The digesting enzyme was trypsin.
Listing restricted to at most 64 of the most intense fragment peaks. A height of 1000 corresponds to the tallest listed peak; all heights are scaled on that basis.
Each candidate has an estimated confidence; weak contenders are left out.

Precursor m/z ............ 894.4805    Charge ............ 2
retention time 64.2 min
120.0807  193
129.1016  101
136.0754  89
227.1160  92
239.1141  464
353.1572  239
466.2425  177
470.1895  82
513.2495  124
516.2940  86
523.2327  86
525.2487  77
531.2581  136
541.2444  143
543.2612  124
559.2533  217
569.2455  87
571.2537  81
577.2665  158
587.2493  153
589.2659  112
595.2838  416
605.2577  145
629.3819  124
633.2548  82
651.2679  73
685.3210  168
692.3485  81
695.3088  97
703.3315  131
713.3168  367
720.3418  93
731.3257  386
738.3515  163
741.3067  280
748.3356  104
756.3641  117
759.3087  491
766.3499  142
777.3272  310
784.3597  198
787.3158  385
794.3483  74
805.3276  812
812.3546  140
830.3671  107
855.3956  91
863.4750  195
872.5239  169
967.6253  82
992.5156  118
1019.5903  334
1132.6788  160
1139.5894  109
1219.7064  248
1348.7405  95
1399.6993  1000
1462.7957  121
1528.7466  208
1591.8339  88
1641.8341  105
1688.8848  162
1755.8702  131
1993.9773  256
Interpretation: VPENESLFLETLQLR (prob. 90%)
Mods: none; Calculated monoisotopic mass: 1786.9465 Da; Precursor mass error: -0.0 ppm; Bonds covered: 8 of 14; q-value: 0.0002; Order not fixed by the main ion series: L9-R15
Fragment ions:
- immonium F, 120.0807
- y7, 872.5239
- y8, 1019.5903
- y9, 1132.6788
- y10, 1219.7064
- y11, 1348.7405
- y12, 1462.7957
- y13, 1591.8339
- y14, 1688.8848